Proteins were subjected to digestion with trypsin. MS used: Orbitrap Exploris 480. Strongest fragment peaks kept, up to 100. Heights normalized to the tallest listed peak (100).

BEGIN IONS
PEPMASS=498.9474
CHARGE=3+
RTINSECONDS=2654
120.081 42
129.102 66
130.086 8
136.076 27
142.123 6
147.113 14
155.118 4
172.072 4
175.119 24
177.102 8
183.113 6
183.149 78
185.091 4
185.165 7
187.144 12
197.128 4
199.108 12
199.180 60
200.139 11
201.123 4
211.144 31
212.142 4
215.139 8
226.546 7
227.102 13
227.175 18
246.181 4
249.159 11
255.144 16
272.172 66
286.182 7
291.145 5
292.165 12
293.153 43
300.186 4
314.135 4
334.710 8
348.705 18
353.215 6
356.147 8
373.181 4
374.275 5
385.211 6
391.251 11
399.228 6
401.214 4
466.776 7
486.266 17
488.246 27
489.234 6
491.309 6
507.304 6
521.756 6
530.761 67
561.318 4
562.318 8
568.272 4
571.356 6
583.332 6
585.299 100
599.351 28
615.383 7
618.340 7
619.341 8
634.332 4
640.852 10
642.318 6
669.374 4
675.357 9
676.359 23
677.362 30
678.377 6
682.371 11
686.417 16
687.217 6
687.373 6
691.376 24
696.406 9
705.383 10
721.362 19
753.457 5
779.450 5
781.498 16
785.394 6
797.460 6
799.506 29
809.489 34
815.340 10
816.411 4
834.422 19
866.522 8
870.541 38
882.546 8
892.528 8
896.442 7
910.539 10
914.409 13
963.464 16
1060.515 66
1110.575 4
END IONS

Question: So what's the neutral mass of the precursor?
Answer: The calculation (m/z − 1.00728) × 3 returns 1493.820 Da.

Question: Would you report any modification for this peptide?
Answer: Negative.

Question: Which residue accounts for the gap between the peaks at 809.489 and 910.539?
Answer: A difference of 101.050 is observed; it matches threonine (T), residue mass 101.048.

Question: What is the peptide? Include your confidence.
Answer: ITDRIPLTPSEPR [0.99]

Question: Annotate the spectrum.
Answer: y1 = 175.119; y2 = 272.172; y3 = 401.214; y4 = 488.246; y5 = 585.299; y5²⁺ = 293.153; y10²⁺ = 583.332; y11²⁺ = 640.852; y12²⁺ = 691.376; b2 = 215.139; b4 = 486.266; b5 = 599.351; b6 = 696.406; b6²⁺ = 348.705; b7 = 809.489; b8 = 910.539; y2-NH3 = 255.144; y5-NH3 = 568.272; y12-H2O²⁺ = 682.371; b2-H2O = 197.128; b8-H2O = 892.528; a2 = 187.144; a5 = 571.356; a7 = 781.498; a8 = 882.546; int PSE = 314.135; int TDR = 373.181
Probably mixed in: KAIADILVR [z=2] - b2 = 200.139; y5 = 615.383; y6 = 686.417; y7 = 799.506; y8 = 870.541